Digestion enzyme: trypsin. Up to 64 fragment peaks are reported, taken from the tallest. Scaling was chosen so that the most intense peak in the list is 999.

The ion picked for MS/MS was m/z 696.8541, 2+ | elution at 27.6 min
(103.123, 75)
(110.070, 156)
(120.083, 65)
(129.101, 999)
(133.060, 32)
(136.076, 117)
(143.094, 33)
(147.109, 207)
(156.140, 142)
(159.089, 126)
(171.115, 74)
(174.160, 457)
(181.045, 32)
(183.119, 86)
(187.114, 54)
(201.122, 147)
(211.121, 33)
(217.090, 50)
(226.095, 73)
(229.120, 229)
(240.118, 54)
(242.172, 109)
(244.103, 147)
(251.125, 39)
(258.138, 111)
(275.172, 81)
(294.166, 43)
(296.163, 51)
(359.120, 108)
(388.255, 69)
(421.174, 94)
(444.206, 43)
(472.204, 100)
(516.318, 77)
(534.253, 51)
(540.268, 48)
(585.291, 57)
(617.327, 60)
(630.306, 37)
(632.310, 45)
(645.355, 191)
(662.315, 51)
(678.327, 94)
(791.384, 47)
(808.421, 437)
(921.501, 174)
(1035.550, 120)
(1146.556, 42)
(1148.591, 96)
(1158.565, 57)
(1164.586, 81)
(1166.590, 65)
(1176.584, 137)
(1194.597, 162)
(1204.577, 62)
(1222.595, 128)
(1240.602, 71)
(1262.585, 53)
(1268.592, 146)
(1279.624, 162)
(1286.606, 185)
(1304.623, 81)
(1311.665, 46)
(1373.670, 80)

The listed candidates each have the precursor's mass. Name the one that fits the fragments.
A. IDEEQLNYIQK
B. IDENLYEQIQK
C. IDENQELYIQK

Answer: B

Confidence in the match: confident
Peak labels: 136.076 -> imm. Y | 201.122 -> a2 | 229.120 -> b2 | 275.172 -> y2 | 359.120 -> DEN internal | 388.255 -> y3 | 421.174 -> YEQ internal | 444.206 -> a4 | 472.204 -> b4 | 516.318 -> y4 | 534.253 -> LYEQ internal | 585.291 -> b5 | 645.355 -> y5 | 791.384 -> y6-NH3 | 808.421 -> y6 | 921.501 -> y7 | 1035.550 -> y8 | 1164.586 -> y9 | 1262.585 -> y10-NH3 | 1279.624 -> y10